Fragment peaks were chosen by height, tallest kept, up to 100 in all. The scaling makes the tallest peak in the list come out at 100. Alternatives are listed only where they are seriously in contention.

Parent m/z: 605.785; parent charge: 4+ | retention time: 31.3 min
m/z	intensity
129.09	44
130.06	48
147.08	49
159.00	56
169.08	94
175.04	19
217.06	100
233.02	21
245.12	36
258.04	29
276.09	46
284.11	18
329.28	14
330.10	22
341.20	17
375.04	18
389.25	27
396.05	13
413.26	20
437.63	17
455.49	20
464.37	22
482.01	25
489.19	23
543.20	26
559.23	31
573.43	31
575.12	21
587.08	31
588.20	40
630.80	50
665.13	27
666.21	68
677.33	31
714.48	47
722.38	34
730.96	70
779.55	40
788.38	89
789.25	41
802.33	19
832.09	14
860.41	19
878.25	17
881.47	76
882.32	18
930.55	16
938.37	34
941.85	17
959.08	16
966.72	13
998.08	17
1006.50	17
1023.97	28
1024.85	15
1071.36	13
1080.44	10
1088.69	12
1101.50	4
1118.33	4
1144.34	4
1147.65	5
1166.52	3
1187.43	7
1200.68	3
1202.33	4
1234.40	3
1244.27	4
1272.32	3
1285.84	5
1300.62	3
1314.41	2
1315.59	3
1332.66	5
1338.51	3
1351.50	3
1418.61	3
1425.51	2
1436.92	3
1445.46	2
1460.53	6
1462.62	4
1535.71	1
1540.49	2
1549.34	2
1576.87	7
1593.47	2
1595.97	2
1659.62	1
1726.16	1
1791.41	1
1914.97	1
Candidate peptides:
1. LMENGNWDEANSEKQRLEEK [99%]
Modified residues: none; Formula: C100H158N30O38S; Order not fixed by the main ion series: L1-M2, N11-E13, Q15-E18
Ion assignments: 129.09: y1-H2O, 147.08: y1, 159.00: imm. W, 217.06: a2, 245.12: b2, 258.04: y2-H2O, 276.09: y2, 330.10: b6^2, 588.20: y14^3, 630.80: y10^2, 666.21: y11^2, 730.96: y12^2, 779.55: y13-H2O^2, 788.38: y13^2, 802.33: y6, 881.47: y14^2, 930.55: y7, 938.37: y15^2, 966.72: y16^2, 1023.97: y17^2, 1071.36: b9-H2O, 1088.69: y18^2, 1460.53: y12

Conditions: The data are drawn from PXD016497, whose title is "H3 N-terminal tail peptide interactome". The sample was sourced from Xenopus laevis. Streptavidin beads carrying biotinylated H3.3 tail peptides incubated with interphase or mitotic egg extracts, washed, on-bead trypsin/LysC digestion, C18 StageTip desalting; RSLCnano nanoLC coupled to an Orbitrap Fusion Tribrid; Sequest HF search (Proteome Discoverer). Sample conditions: material: egg extract; extract: biotinylated H3.3 N-terminal tail peptide pull-down, streptavidin beads. Protease used: trypsin. Fragmentation by HCD. The fragment scans are low resolution (about ±0.5 m/z).